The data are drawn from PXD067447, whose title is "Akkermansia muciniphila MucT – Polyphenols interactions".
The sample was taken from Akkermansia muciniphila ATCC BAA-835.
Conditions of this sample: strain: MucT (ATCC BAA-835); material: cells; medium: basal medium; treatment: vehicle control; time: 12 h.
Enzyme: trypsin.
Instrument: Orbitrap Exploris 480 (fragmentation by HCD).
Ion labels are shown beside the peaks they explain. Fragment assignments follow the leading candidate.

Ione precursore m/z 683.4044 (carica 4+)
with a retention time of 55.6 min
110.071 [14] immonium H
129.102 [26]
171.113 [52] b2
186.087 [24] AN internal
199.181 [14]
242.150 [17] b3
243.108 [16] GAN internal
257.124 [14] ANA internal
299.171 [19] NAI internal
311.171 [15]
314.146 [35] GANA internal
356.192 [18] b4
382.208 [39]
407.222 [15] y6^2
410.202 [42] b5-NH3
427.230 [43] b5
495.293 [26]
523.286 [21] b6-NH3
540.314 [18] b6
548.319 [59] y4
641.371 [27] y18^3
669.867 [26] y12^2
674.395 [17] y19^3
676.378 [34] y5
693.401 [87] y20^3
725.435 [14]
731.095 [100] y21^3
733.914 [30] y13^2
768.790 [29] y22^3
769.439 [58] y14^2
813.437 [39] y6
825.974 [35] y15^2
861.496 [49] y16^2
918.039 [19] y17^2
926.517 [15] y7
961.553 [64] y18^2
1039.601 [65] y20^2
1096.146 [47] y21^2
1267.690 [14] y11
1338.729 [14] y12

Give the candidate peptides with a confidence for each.
1. LGANAILGVSLALAKAAAAQLHQPLYR, high

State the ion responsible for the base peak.
The annotation at m/z 731.095 is y21^3, which stands for the last 21 residues (LGVSLALAKAAAAQLHQPLYR), charge 3+.

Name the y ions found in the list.
y4, y5, y6, y7, y11, y12, y13, y14, y15, y16, y17, y18, y19, y20, y21 and y22.